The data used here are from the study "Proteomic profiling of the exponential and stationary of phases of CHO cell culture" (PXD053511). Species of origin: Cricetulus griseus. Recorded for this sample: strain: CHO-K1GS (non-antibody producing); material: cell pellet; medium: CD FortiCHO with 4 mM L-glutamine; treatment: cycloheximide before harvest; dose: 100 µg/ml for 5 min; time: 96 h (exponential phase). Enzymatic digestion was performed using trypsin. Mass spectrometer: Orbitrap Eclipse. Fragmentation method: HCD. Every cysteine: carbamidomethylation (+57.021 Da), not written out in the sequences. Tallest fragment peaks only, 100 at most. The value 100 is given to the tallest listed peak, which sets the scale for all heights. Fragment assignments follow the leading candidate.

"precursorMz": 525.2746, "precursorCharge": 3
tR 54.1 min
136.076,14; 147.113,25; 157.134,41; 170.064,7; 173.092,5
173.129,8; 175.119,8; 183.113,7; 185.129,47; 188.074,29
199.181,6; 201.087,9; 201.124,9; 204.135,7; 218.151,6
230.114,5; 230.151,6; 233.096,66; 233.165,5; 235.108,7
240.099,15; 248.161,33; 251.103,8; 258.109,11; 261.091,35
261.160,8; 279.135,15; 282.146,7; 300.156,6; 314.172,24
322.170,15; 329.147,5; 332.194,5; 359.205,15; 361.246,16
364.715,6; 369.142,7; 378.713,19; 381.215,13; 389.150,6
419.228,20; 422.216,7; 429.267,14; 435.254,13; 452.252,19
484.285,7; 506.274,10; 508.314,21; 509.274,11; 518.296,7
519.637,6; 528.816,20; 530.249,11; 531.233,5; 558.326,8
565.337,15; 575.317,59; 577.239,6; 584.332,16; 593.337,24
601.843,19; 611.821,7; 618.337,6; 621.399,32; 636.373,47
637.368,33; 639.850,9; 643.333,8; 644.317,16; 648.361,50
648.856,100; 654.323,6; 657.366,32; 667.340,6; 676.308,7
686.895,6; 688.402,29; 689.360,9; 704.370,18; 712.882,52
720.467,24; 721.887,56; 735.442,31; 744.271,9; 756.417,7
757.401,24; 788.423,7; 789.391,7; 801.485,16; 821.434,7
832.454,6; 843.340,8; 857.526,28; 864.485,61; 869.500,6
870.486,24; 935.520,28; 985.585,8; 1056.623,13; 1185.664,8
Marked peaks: 648.86 is y_11-NH3^2+; 233.10 is a_2; 721.89 is y_12^2+; 712.88 is y_12-H2O^2+; 648.36 is y_11-H2O^2+; 261.09 is b_2; 248.16 is y_2; 657.37 is y_11^2+; 621.40 is y_5; 857.53 is y_7; 147.11 is y_1; 593.34 is y_10^2+; 720.47 is y_6; 508.31 is y_4; 528.82 is y_9^2+; 361.25 is y_3; 584.33 is y_10-H2O^2+; 429.27 is y_7^2+; 1056.62 is y_9; 985.59 is y_8; 1185.66 is y_10; 230.15 is y_2-H2O; 389.15 is b_3; 329.15 is QEA internal
Leading candidate: MEQEAQHVLFLTK (high)
Modifications: none
Chemical formula: C70H112N18O21S
Mass error: +3.1 ppm
Stretches of unproven order: none
Probably mixed in: LAEVALAYAK, charge 2, m/z 524.81; its peaks: 185.13 is b_2; 218.15 is y_2; 314.17 is b_3; 381.22 is y_3; 452.25 is y_4; 565.34 is y_5; 636.37 is y_6; 735.44 is y_7; 864.49 is y_8; 935.52 is y_9